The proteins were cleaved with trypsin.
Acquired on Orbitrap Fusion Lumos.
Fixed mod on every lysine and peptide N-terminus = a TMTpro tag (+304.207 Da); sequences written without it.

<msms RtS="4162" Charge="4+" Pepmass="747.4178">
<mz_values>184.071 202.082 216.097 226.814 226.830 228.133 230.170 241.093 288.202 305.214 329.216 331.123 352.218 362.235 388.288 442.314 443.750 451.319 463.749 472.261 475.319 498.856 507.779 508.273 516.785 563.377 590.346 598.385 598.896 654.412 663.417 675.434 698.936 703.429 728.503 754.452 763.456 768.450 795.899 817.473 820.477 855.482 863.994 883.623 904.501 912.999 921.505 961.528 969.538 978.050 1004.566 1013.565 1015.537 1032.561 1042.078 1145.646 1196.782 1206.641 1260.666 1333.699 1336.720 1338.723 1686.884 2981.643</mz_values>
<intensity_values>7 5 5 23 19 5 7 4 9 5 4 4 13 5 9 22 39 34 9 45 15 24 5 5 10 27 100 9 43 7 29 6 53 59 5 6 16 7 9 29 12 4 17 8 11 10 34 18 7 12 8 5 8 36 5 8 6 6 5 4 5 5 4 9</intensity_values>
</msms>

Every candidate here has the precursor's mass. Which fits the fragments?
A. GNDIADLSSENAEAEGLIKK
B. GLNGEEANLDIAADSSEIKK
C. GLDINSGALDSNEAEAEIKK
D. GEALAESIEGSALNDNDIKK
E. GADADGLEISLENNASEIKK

Choice C, GLDINSGALDSNEAEAEIKK. Counting the matched b and y ions gives 5 for A, 8 for B, 26 for C, 5 for D and 7 for E.

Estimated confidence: 99%
Marked peaks: b3 = 590.346; b4 = 703.429; y7++ = 698.936; y5++ = 598.896; b8 = 1032.561; y1 = 451.319; y11++ = 921.505; y6++ = 663.417; b5 = 817.473; y4++ = 563.377; y3++ = 498.856; y2++ = 442.314; b7 = 961.528; y10++ = 863.994; y8++ = 763.456; b2 = 475.319; y9++ = 820.477; y12++ = 978.050; b6 = 904.501; y11-NH3++ = 912.999; y13-H2O++ = 1004.566; y2 = 883.623; b8-NH3 = 1015.537; b9 = 1145.646; internal NS-H2O = 184.071; y12-NH3++ = 969.538; y6-H2O++ = 654.412; a4 = 675.434; y8-H2O++ = 754.452; y5 = 1196.782; y14++ = 1042.078; intact tag = 305.214; internal SGA = 216.097; internal IN = 228.133; b10 = 1260.666; internal NS = 202.082; b1 = 362.235; y13++ = 1013.565; internal SNE = 331.123; y10-NH3++ = 855.482